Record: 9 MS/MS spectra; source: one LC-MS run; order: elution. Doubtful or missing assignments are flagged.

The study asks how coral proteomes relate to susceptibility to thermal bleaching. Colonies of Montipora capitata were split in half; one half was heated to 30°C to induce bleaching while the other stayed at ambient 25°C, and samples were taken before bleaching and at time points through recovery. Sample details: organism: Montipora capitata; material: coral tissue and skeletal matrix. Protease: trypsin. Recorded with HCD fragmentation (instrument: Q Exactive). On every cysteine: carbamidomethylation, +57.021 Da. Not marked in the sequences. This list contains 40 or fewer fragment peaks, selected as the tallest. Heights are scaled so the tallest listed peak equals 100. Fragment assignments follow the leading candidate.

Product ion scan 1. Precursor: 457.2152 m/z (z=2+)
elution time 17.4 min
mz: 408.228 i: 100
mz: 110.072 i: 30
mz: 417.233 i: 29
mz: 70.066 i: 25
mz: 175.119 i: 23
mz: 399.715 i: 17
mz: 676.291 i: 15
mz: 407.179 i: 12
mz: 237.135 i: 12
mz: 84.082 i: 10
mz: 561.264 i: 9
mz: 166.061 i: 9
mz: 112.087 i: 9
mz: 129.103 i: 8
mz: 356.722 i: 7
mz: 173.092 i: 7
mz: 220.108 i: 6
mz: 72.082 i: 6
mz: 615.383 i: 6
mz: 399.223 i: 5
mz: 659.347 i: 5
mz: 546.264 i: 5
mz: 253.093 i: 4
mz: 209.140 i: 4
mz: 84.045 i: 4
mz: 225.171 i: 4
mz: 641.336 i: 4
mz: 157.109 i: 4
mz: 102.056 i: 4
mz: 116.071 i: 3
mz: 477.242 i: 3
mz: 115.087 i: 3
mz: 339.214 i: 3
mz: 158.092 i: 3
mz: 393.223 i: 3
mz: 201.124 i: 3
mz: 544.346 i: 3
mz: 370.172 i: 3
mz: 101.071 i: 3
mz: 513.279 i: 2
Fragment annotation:
175.119: y1
561.264: y5
676.291: y6
407.179: y7++
237.135: b2
157.109: y1-H2O
158.092: y1-NH3
370.172: y3-NH3
209.140: a2
70.066: imm(P)
72.082: imm(V)
110.072: imm(H)
112.087: imm(R-NH3)
ID: VHDSSPDR with an M+1 precursor
Conf.: 0.98
Modifications: none; Molecular formula: C36H57N13O15; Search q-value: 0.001

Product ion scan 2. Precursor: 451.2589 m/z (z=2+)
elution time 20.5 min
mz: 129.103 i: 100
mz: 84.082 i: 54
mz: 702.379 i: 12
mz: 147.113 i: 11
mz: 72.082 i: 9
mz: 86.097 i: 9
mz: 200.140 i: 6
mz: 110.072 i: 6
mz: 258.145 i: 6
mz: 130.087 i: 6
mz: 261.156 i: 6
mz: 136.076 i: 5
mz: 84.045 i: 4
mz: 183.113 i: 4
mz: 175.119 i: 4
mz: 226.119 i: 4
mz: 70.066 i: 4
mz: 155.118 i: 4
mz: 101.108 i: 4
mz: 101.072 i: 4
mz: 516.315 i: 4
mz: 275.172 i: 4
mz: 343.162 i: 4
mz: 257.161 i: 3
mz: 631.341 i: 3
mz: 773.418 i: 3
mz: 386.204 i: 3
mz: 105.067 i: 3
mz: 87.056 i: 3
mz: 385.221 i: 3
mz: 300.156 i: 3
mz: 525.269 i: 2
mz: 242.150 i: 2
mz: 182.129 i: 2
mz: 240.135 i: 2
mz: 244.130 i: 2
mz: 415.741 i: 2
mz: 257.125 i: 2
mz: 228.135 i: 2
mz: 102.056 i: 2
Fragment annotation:
147.113: y1
261.156: y2
702.379: y6
773.418: y7
200.140: b2
129.103: y1-H2O
130.087: y1-NH3
244.130: y2-NH3
182.129: b2-H2O
183.113: b2-NH3
525.269: b5-NH3
101.108: a1
300.156: AVE internal
343.162: VEN internal
72.082: imm(V)
84.045: imm(E-H2O)
84.082: imm(K-NH3)
87.056: imm(N)
102.056: imm(E)
ID: KAVENVNK
Conf.: 0.90
Modifications: none; Molecular formula: C38H68N12O13; Mass error: +0.4 ppm; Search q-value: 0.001

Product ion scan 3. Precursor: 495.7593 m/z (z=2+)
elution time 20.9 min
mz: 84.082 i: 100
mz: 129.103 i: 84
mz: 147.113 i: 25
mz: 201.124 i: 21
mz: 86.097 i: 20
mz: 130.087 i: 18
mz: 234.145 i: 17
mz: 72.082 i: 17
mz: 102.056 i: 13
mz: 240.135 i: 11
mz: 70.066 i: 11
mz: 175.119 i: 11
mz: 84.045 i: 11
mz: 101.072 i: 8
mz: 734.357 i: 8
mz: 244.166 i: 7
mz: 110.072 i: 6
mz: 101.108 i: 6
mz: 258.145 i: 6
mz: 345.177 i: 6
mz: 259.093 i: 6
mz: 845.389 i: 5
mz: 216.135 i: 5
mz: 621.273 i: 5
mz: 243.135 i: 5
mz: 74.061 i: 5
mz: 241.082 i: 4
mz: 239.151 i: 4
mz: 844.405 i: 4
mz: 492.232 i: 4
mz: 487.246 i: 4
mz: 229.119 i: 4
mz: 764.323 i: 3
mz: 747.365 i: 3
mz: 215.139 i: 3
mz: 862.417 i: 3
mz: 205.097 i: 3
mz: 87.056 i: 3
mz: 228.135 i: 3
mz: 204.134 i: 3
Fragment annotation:
147.113: y1
492.232: y4
621.273: y5
734.357: y6
862.417: y7
844.405: b7
129.103: y1-H2O
130.087: y1-NH3
258.145: y2-H2O
345.177: y3-H2O
845.389: y7-NH3
239.151: b2-H2O
240.135: b2-NH3
101.108: a1
487.246: p-NH3++
84.045: imm(E-H2O)
84.082: imm(K-NH3)
86.097: imm(L/I)
101.072: imm(Q)
102.056: imm(E)
ID: KQLEESEK
Conf.: 0.98
Modifications: none; Molecular formula: C41H71N11O17; Mass error: +1.1 ppm; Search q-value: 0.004

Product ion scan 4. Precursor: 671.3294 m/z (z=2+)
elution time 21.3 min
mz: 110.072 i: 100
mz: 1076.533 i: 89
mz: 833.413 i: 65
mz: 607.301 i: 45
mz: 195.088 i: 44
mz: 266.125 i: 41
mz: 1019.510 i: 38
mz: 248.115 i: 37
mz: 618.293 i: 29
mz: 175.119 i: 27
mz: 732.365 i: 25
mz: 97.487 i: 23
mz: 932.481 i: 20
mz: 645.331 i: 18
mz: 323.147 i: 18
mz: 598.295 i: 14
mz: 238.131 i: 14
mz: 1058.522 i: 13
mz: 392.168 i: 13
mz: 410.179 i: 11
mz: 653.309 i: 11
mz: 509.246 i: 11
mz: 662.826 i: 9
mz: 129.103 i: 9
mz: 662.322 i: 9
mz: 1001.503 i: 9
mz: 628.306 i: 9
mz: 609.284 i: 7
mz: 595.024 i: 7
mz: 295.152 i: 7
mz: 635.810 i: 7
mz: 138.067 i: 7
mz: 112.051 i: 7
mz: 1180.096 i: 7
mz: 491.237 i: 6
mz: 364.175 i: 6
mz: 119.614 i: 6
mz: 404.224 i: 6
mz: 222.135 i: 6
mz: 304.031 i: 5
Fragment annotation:
175.119: y1
404.224: y3
645.331: y5
732.365: y6
833.413: y7
932.481: y8
1019.510: y9
1076.533: y10
607.301: y11++
635.810: y12++
266.125: b3
323.147: b4
410.179: b5
509.246: b6
628.306: y5-NH3
1001.503: y9-H2O
1058.522: y10-H2O
598.295: y11-H2O++
248.115: b3-H2O
392.168: b5-H2O
491.237: b6-H2O
238.131: a3
295.152: a4
662.322: p-H2O++
195.088: GH internal
110.072: imm(H)
662.826: p-H2O++ 13C
ID: AGHGSVTSP[Oxidation]QTQR
Conf.: 0.75
Could also be: anything else, probability 0.25

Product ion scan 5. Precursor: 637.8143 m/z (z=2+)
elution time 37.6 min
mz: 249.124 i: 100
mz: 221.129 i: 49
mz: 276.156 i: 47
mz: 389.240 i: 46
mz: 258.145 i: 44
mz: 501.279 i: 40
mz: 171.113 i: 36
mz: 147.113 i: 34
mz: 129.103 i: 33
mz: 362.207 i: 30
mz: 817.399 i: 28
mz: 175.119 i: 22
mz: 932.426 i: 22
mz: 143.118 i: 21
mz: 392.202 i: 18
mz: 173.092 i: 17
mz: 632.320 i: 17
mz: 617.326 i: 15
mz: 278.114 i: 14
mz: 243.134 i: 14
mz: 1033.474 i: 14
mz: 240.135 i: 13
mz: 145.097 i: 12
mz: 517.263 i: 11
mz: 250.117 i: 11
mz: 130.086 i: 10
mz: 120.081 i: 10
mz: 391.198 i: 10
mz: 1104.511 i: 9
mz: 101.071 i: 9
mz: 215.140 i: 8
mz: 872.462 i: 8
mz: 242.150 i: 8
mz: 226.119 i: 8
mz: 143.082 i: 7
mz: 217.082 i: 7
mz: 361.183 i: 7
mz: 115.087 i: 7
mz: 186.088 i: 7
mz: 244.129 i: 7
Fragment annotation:
175.119: y1
501.279: y4
632.320: y5
817.399: y7
932.426: y8
1033.474: y9
1104.511: y10
171.113: b2
242.150: b3
143.118: a2
226.119: AAT-H2O internal
244.129: AAT internal
101.071: imm(Q)
ID: VAATDGQMPQTR
Conf.: 0.99
Modifications: none; Molecular formula: C51H87N17O19S; Mass error: +4.4 ppm; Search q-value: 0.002

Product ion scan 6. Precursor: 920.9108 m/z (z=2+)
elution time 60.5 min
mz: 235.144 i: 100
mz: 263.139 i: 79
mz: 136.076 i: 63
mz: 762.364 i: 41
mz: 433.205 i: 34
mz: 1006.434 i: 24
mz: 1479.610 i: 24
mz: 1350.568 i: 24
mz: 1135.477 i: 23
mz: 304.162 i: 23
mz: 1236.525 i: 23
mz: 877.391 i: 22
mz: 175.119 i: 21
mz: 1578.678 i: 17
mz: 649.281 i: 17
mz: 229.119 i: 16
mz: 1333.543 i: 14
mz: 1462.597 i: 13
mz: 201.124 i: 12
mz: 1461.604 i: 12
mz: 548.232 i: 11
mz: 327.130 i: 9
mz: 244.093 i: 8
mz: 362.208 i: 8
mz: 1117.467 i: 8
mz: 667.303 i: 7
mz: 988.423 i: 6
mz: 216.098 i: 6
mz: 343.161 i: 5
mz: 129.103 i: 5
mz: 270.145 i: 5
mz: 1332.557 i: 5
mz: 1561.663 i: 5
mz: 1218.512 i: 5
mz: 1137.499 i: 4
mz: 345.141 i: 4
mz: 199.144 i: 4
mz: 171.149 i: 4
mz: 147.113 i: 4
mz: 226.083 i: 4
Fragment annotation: nothing assigned
ID: not identified

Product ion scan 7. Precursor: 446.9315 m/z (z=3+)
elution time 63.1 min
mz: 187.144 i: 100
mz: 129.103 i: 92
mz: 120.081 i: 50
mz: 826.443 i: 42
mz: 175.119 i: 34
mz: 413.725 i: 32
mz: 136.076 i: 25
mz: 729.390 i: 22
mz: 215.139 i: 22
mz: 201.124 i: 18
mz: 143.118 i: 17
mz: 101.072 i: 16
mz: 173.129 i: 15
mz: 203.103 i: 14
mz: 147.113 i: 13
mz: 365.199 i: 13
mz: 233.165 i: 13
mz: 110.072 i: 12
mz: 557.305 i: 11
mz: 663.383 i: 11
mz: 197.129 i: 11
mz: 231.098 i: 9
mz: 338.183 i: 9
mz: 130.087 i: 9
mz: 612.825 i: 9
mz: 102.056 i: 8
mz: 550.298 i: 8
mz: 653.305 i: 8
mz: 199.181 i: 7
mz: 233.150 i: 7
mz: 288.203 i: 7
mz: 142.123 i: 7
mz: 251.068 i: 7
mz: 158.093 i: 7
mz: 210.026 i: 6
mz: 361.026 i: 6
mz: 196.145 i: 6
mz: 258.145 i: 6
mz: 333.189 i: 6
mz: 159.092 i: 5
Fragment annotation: nothing assigned
ID: unknown

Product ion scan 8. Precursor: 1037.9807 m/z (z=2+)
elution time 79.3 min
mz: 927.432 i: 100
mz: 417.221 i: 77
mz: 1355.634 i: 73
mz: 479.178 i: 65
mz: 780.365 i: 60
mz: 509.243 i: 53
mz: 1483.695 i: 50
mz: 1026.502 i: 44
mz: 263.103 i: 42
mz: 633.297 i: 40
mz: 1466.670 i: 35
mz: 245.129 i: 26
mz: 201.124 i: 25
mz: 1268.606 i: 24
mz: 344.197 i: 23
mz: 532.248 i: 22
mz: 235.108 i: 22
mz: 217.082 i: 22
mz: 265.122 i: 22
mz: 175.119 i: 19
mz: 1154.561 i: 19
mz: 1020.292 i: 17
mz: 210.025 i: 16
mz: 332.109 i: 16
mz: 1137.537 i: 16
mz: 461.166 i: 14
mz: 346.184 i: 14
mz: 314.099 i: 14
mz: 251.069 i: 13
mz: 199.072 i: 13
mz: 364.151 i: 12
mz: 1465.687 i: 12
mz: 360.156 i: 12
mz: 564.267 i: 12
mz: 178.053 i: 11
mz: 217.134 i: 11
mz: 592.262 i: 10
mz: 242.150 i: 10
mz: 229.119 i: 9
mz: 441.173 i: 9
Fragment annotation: nothing assigned
ID: not identified

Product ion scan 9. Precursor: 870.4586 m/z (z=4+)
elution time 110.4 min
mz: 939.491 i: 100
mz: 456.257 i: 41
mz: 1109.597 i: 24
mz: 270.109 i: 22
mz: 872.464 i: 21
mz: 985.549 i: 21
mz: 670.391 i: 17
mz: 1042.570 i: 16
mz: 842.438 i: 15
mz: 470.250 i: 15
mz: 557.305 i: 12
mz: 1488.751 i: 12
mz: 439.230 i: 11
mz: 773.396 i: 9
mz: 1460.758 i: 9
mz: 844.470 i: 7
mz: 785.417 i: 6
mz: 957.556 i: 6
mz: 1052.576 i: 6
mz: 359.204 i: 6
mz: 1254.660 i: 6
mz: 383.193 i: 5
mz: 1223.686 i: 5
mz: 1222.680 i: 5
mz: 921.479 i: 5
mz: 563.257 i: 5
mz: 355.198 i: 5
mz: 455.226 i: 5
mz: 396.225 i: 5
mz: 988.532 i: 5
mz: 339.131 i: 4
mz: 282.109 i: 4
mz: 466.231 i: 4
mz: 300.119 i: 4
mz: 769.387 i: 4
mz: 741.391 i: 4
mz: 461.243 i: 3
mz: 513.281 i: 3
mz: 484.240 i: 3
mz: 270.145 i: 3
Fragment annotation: nothing assigned
ID: unassigned